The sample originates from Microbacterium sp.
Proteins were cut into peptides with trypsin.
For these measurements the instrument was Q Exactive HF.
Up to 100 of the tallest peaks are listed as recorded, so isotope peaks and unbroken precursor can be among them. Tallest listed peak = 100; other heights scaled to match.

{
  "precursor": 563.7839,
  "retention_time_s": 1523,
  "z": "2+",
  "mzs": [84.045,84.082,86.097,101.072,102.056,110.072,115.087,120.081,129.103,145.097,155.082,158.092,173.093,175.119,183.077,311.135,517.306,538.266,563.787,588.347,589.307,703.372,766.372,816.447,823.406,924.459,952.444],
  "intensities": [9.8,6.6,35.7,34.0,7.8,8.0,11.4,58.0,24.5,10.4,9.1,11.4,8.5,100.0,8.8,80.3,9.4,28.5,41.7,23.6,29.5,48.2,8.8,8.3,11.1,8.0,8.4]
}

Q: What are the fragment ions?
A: 175.119: y1; 538.266: y4; 766.372: y6; 589.307: b5; 823.406: b7; 952.444: b8; 158.092: y1-NH3; 924.459: a8; 563.787: prec++; 84.045: imm. E-H2O; 86.097: imm. L/I; 102.056: imm. E; 120.081: imm. F

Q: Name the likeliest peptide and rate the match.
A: FGRLDAYER 0.98

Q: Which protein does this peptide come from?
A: GMP reductase (guaB1, A0AAJ5V6T2, Microbacterium maritypicum), residues 402 to 410; number of other genes with the same peptide: 1.

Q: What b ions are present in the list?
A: b5, b7 and b8.

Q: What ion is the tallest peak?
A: It is y1 at m/z 175.119: the last residue (R), charge 1+.